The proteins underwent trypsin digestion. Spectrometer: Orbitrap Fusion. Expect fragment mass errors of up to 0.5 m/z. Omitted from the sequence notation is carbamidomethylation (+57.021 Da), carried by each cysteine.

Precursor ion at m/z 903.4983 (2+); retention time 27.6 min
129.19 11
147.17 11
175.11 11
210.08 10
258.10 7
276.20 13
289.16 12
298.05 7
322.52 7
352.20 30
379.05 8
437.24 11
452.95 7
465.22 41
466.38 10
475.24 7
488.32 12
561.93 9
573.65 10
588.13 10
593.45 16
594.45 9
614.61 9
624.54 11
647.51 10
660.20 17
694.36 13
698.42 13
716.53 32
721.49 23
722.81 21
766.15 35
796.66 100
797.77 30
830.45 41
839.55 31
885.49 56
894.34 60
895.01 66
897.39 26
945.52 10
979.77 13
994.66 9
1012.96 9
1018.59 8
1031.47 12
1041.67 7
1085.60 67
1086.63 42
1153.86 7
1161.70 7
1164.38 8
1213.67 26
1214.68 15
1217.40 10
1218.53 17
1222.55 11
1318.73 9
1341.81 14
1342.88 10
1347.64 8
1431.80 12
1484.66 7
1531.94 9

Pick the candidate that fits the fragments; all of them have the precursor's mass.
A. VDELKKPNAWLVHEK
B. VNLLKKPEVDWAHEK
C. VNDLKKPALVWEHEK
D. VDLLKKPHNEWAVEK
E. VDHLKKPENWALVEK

E, peptide VDHLKKPENWALVEK. Matched b and y ions per candidate: 6 for A, 5 for B, 7 for C, 10 for D and 18 for E.

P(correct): 99%
Peak identities: y1-H2O at 129.19 | y1 at 147.17 | y2-H2O at 258.10 | y2 at 276.20 | b3 at 352.20 | a4 at 437.24 | b4 at 465.22 | b4 M+1 at 466.38 | y4 at 488.32 | b5 at 593.45 | b10++ at 624.54 | b12++ at 716.53 | b6 at 721.49 | b13++ at 766.15 | y13++ at 796.66 | b14++ at 830.45 | p-H2O++ at 894.34 | y9 at 1085.60 | y9 M+1 at 1086.63 | y10 at 1213.67 | y10 M+1 at 1214.68 | b11 at 1318.73 | y11 at 1341.81 | y11 M+1 at 1342.88 | b12 at 1431.80